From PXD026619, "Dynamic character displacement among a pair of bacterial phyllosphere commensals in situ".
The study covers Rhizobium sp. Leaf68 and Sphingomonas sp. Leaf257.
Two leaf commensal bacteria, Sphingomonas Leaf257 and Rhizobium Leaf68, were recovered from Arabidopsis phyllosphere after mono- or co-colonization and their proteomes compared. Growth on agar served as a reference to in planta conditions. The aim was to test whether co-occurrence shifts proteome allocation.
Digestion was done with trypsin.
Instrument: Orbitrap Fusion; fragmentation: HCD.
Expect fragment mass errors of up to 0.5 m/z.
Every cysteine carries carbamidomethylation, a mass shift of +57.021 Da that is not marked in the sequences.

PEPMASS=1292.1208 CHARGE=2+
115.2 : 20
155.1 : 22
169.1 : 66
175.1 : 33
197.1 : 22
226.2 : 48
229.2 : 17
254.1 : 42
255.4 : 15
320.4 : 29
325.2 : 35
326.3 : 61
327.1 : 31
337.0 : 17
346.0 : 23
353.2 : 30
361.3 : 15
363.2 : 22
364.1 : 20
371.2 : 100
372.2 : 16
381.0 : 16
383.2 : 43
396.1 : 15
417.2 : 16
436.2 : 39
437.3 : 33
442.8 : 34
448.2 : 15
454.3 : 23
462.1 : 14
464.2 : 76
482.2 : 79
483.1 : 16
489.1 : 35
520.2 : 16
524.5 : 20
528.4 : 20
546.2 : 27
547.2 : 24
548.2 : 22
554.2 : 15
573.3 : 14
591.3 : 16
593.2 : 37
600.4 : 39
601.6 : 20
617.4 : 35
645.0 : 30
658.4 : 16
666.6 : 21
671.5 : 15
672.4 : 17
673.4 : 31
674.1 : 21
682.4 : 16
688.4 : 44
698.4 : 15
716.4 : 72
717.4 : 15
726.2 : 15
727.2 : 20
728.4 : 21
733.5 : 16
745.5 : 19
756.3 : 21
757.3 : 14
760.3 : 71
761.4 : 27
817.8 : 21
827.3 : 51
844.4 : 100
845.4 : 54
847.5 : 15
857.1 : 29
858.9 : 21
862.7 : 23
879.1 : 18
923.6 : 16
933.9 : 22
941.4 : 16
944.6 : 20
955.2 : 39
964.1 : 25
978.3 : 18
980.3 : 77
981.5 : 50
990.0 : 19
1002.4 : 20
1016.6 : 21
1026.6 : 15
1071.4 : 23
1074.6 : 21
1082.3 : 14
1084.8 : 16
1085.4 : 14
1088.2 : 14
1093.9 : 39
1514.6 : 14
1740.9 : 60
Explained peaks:
| m/z | ion |
|---|---|
| 175.1 | y1 |
| 371.2 | y3 |
| 673.4 | y6 |
| 760.3 | y7 |
| 980.3 | y9 |
| 254.1 | b3 |
| 353.2 | b4 |
| 482.2 | b5 |
| 716.4 | b7 |
| 844.4 | b8 |
| 941.4 | b9 |
| 464.2 | b5-H2O |
| 698.4 | b7-H2O |
| 827.3 | b8-NH3 |
| 226.2 | a3 |
| 325.2 | a4 |
| 454.3 | a5 |
| 923.6 | y8 or b9-H2O |
| 372.2 | y3 13C |
| 483.1 | b5 13C |
| 717.4 | b7 13C |
| 761.4 | y7 13C |
| 845.4 | b8 13C |
| 981.5 | y9 13C |
Leading candidate: VGPVEYAQPEGESFLGYSSSQPVR (secure)
Elemental formula: C115H171N29O39
Calculated monoisotopic mass: 2582.2289 Da
Precursor error: -0.7 ppm
Share of listed intensity explained: 38%
Residues whose order the peaks leave open: V1-P3, Y6-A7, E10-L15, G16-Y17, S19-Q21, P22-V23